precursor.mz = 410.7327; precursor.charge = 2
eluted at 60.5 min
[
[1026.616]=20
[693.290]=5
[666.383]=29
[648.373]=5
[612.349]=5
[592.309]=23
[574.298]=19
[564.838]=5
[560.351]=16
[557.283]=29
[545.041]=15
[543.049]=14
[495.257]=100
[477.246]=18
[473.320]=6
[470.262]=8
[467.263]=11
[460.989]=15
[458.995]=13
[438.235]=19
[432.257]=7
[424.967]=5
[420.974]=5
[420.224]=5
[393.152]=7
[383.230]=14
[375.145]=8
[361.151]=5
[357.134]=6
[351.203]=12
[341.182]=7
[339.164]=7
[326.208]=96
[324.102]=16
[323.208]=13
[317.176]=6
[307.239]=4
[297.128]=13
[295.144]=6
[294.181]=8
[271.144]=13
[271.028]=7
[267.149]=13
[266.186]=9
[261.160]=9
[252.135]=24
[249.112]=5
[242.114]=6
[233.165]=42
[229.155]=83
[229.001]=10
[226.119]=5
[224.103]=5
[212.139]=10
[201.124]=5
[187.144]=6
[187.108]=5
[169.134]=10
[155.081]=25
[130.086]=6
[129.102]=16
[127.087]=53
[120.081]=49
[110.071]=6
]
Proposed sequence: GPPVSGPPL
Estimated confidence: 99%
Modified residues: none
Elemental formula: C38H61N9O11
Calculated monoisotopic mass: 819.4491 Da
Precursor mass error: +2.2 ppm
Share of listed intensity explained: 57%
Bonds covered: 6 of 8
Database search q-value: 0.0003
Residues whose order the peaks leave open: G1-P2, P8-L9
What each peak is: a_2 = 127.087 | b_2 = 155.081 | VS internal = 187.108 | SGP-H2O internal = 224.103 | y_2 = 229.155 | SGP internal = 242.114 | b_3 = 252.135 | PPV internal = 294.181 | a_4 = 323.208 | y_3 = 326.208 | SGPP internal = 339.164 | PVSG internal = 341.182 | b_4 = 351.203 | y_4 = 383.230 | b_5-H2O = 420.224 | b_5 = 438.235 | a_6 = 467.263 | y_5 = 470.262 | b_6-H2O = 477.246 | b_6 = 495.257 | b_7-H2O = 574.298 | b_7 = 592.309 | y_7-H2O = 648.373 | y_7 = 666.383

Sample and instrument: The specimen is from Homo sapiens. Recorded for this sample: material: primary tumor tissue (colon); clinical group: colorectal adenocarcinoma; extract: HLA class I peptides (W6/32 immunoprecipitation). Digestion protocol: none (no protease). Instrument used: Orbitrap Ascend.